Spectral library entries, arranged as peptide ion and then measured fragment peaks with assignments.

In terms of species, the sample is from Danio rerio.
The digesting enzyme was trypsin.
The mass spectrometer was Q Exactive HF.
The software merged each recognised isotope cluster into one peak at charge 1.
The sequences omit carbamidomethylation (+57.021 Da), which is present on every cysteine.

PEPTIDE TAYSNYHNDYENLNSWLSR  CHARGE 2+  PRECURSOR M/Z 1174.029
166.01 <12>
168.07 <16>
173.09 <15> "b2"
175.12 <61> "y1"
204.09 <50>
214.12 <28>
217.43 <12>
217.45 <36>
262.15 <57> "y2"
327.20 <43>
375.24 <66> "y3"
378.16 <12>
415.17 <13> "internal NYH"
500.21 <16>
502.20 <14>
561.31 <33> "y4"
648.34 <59> "y5"
665.27 <22>
700.29 <51> "b6"
762.39 <95> "y6"
771.39 <16>
809.35 <40>
819.35 <19> "b7-H2O"
837.35 <64> "b7"
848.18 <16>
875.47 <59> "y7"
876.49 <28>
905.91 <27> "y14++"
951.39 <39> "b8"
989.52 <135> "y8"
1066.42 <51> "b9"
1079.98 <19>
1087.99 <39> "y17++"
1118.55 <95> "y9"
1229.47 <16> "b10"
1232.54 <32>
1281.64 <119>
1282.62 <70>
1358.53 <25> "b11"
1359.58 <17>
1379.64 <21> "y11-NH3"
1396.65 <165> "y11"
1493.67 <29> "y12-NH3"
1510.70 <247> "y12"
1511.68 <177>
1585.62 <19>
1630.69 <17>
1647.75 <503> "y13"
1649.74 <33>
1658.68 <29>
1699.71 <44> "b14"
1810.80 <33> "y14"
1924.84 <20> "y15"
2011.89 <144> "y16"
2311.99 <104>
2329.02 <486>
2347.03 <1000> "prec"
How sure: 0.90

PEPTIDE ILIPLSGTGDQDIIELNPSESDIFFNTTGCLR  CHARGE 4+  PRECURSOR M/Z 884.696
243.13 <176> "internal IE"
244.09 <115> "internal DQ"
245.08 <88>
249.12 <40>
261.16 <34> "internal IF"
262.10 <119>
267.15 <65>
295.14 <29> "y5-NH3++"
296.12 <90> "internal PSE-H2O"
314.14 <56> "internal PSE"
324.23 <35> "internal LIP"
339.17 <71>
340.26 <258> "b3"
356.22 <41> "internal IIE"
375.19 <31>
437.32 <30> "b4"
448.23 <53> "y3"
470.26 <40> "internal QDII"
498.18 <123>
505.26 <418> "y4"
516.19 <406> "internal PSESD"
549.77 <32>
550.39 <40> "b5"
574.21 <30>
601.28 <58>
605.82 <49> "y10-H2O++"
606.30 <557> "y5"
611.27 <38>
628.30 <63>
629.28 <89> "internal PSESDI"
630.24 <77>
637.43 <61> "b6"
661.24 <42>
689.34 <31> "y6-H2O"
707.35 <528> "y6"
715.34 <37>
719.40 <36>
743.32 <49>
756.34 <63>
758.35 <33>
776.35 <118>
784.42 <29>
803.38 <91> "y7-H2O"
804.37 <100> "y7-NH3"
819.39 <55>
821.39 <896> "y7"
836.39 <52>
853.37 <60>
854.36 <92>
865.39 <48>
871.38 <1000>
872.91 <150>
877.43 <51>
877.93 <73>
896.44 <41>
950.44 <98> "y8-H2O"
951.44 <218> "y8-NH3"
956.47 <82>
966.46 <47>
967.47 <51>
968.46 <833> "y8"
970.48 <103>
971.57 <114>
984.47 <484>
986.46 <94>
1018.54 <30>
1019.51 <51>
1033.02 <32>
1033.51 <37>
1041.55 <35>
1075.54 <30>
1076.53 <74>
1080.53 <54>
1097.55 <296>
1098.53 <250> "y19-NH3++"
1099.52 <148>
1115.53 <976> "y9"
1165.60 <30>
1192.61 <49> "b12-H2O"
1209.58 <37>
1210.63 <708> "b12"
1212.61 <97>
1226.59 <305>
1228.61 <249> "y10"
1230.62 <30>
1305.67 <46>
1323.71 <541> "b13"
1339.66 <122>
1343.64 <99> "y11"
1413.66 <30> "y12-NH3"
1430.66 <192> "y12"
1432.68 <30>
1436.76 <96>
1453.71 <62>
1560.69 <32>
1565.83 <92> "b15"
1646.72 <33> "y14"
1725.78 <245> "y15-H2O"
1743.79 <146> "y15"
1965.99 <121>
How sure: 0.99

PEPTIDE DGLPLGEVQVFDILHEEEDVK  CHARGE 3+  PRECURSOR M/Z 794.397
169.10 <112>
169.13 <93>
173.13 <172>
175.12 <294>
183.11 <148>
183.15 <723>
183.86 <97>
185.16 <104>
187.07 <140>
187.14 <89>
199.18 <111>
201.12 <231>
211.14 <370>
215.14 <148>
219.11 <146>
227.10 <114>
227.17 <153>
228.14 <367>
229.12 <167>
233.17 <224>
235.11 <132>
242.15 <111>
243.14 <122>
246.18 <692> "y2"
249.12 <109>
258.14 <252> "a3"
268.17 <148> "internal GLP"
286.14 <333> "b3"
299.21 <100>
300.16 <324> "internal LGE"
302.19 <70>
361.20 <114> "y3"
397.21 <169> "internal PLGE"
459.22 <127>
496.28 <101> "b5"
558.34 <467>
584.83 <110>
624.33 <206> "internal PLGEVQ"
650.36 <159>
659.30 <115>
680.33 <115>
687.33 <112> "y11++"
710.33 <106>
715.33 <182>
721.40 <993>
737.38 <118>
748.33 <177> "y6"
755.89 <118>
759.36 <120>
792.40 <106>
823.40 <124>
878.43 <149>
885.39 <338> "y7"
894.47 <166>
926.45 <309>
926.94 <143>
944.45 <236>
948.53 <1000>
966.50 <134>
976.47 <142>
985.48 <151>
998.48 <144> "y8"
1000.02 <139> "y17++"
1001.52 <130>
1034.51 <149>
1047.60 <183>
1048.56 <228>
1049.04 <245>
1124.58 <142> "y20-H2O++"
1211.59 <240>
1226.59 <237> "y10"
1373.65 <436> "y11"
1454.66 <129>
1472.70 <161> "y12"
1641.71 <142>
1885.92 <808> "y16"
2090.86 <122>
2341.83 <183>
How sure: 0.99